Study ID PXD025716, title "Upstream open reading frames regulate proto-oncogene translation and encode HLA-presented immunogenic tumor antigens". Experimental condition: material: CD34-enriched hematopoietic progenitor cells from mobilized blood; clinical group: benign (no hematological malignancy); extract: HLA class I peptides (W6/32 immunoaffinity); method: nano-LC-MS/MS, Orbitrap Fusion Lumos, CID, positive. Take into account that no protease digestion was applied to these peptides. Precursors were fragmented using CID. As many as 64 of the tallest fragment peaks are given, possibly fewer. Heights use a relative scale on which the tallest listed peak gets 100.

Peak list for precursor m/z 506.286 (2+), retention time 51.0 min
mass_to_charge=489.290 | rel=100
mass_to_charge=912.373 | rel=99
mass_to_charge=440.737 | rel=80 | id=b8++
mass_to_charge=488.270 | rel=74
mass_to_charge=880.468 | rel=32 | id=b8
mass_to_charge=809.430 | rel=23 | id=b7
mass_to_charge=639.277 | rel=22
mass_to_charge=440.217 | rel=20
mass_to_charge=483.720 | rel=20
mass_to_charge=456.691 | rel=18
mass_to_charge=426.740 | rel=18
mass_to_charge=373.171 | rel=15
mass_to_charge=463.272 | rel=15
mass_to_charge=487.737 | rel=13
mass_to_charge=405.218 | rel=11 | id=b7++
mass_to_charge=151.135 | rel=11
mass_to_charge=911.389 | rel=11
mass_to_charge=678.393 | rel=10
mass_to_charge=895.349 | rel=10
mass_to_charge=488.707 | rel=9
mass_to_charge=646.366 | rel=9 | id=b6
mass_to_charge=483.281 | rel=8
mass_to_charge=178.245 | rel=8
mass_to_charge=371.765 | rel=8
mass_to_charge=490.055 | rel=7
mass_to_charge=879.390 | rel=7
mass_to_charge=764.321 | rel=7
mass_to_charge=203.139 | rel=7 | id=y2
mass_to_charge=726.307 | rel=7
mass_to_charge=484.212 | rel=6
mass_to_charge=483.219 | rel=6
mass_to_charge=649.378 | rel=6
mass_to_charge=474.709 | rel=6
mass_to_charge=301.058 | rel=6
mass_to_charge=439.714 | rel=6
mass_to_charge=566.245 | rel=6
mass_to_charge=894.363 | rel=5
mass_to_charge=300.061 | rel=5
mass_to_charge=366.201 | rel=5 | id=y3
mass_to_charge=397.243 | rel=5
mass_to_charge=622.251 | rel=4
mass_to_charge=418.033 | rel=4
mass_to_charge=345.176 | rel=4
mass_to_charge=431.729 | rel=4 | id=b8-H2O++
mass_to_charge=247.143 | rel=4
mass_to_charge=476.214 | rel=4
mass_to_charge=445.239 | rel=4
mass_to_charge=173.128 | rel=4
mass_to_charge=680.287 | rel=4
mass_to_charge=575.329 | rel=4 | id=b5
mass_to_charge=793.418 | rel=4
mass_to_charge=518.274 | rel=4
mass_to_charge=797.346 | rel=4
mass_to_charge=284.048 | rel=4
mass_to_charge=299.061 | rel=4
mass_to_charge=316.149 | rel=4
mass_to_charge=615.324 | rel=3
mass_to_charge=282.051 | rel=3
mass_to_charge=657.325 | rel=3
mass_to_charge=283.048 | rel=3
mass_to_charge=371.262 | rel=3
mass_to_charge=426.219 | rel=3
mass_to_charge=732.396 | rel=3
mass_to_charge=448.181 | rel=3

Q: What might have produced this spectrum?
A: ARAIYAYAL [confident]

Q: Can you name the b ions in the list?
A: b5, b6, b7 and b8.